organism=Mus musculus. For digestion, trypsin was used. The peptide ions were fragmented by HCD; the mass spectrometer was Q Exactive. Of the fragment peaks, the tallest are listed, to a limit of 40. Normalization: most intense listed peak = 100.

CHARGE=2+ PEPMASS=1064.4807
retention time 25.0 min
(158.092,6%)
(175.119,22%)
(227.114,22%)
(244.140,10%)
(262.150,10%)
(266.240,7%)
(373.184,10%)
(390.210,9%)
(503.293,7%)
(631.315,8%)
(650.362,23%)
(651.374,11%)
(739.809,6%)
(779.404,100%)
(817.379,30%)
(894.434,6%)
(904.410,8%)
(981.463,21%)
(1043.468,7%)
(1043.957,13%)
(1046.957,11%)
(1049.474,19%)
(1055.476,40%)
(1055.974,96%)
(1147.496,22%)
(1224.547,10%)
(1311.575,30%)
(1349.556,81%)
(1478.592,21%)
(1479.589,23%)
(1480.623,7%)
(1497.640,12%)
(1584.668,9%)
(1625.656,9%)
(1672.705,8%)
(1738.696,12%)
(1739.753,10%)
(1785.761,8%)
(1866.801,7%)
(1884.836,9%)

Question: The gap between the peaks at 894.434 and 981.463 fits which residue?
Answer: It works out to 87.029, which fits serine (S) (residue mass 87.032).

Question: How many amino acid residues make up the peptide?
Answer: The peptide is 20 residues long.

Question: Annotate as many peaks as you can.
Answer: 175.119 y1 | 262.150 y2 | 390.210 y3 | 503.293 y4 | 650.362 y5 | 779.404 y6 | 894.434 y7 | 981.463 y8 | 1224.547 y11 | 1311.575 y12 | 1497.640 y14 | 1584.668 y15 | 1785.761 y17 | 1884.836 y18 | 244.140 b2 | 631.315 b6 | 817.379 b8 | 904.410 b9 | 1147.496 b12 | 1349.556 b14 | 1478.592 b15 | 739.809 b15++ | 1625.656 b16 | 1866.801 b18 | 158.092 y1-NH3 | 373.184 y3-NH3 | 1480.623 y14-NH3 | 227.114 b2-NH3 | 1055.476 p-H2O++ | 1055.974 p-NH3++ | 1479.589 b15 isotope

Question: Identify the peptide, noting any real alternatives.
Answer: SRVNSSGESGGESDEFLQSR
Confidence: 0.99

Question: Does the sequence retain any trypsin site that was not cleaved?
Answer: Missed after R2; count 1.

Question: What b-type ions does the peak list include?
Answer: b2, b6, b8, b9, b12, b14, b15, b16 and b18.